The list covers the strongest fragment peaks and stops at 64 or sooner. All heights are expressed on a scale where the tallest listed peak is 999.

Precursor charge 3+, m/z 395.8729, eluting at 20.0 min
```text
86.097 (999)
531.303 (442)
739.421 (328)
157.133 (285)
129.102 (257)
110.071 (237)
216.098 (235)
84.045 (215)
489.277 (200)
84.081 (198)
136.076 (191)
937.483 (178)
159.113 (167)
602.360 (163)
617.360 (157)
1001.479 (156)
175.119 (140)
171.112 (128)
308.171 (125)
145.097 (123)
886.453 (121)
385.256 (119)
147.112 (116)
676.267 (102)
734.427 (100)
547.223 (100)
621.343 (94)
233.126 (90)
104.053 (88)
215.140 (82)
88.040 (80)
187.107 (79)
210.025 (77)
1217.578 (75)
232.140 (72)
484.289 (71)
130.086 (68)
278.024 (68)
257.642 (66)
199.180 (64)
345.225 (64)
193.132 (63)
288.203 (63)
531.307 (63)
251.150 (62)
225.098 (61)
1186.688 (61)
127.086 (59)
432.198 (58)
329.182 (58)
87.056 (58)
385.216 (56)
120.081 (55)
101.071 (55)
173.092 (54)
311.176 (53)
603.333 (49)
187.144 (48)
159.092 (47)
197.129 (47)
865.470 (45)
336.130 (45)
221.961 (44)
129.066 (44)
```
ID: AIDM(ox)HISNLR (near certain)
Precursor mass error: -0.3 ppm | Bonds covered: 7 of 9 | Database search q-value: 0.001 | Observed mass: 1184.597 Da | Residues whose order the peaks leave open: A1-I2, S7-N8
Fragment annotation:
```text
86.097 (999) (imm. L/I)
531.303 (442) (none)
739.421 (328) (y6)
157.133 (285) (a2)
129.102 (257) (none)
110.071 (237) (imm. H)
216.098 (235) (none)
84.045 (215) (none)
489.277 (200) (y4)
84.081 (198) (none)
136.076 (191) (none)
937.483 (178) (y8-CH4SO)
159.113 (167) (none)
602.360 (163) (y5)
617.360 (157) (none)
1001.479 (156) (y8)
175.119 (140) (y1)
171.112 (128) (none)
308.171 (125) (none)
145.097 (123) (none)
886.453 (121) (y7)
385.256 (119) (none)
147.112 (116) (none)
676.267 (102) (none)
734.427 (100) (none)
547.223 (100) (none)
621.343 (94) (none)
233.126 (90) (none)
104.053 (88) (imm. M)
215.140 (82) (none)
88.040 (80) (imm. D)
187.107 (79) (none)
210.025 (77) (none)
1217.578 (75) (none)
232.140 (72) (none)
484.289 (71) (none)
130.086 (68) (none)
278.024 (68) (none)
257.642 (66) (none)
199.180 (64) (none)
345.225 (64) (none)
193.132 (63) (none)
288.203 (63) (y2)
531.307 (63) (none)
251.150 (62) (none)
225.098 (61) (none)
1186.688 (61) (none)
127.086 (59) (none)
432.198 (58) (none)
329.182 (58) (none)
87.056 (58) (imm. N)
385.216 (56) (y3-NH3)
120.081 (55) (none)
101.071 (55) (none)
173.092 (54) (none)
311.176 (53) (none)
603.333 (49) (none)
187.144 (48) (none)
159.092 (47) (none)
197.129 (47) (none)
865.470 (45) (none)
336.130 (45) (none)
221.961 (44) (none)
129.066 (44) (none)
```
Probable co-eluting peptide: TNIQDGSMLHVTHK [z=4] - y1 147.112, b2 216.098, b3 329.182, y4 484.289, y5 621.343, y6 734.427, y7 865.470

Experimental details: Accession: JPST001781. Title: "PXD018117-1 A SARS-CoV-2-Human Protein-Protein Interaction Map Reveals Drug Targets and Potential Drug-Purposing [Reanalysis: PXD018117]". Tagged SARS-CoV-2 proteins expressed in human cells, affinity purified with interacting host proteins, digested and analysed by LC-MS/MS on a Q Exactive Plus; results processed with MaxQuant. Digested with trypsin. Measured on Q Exactive Plus.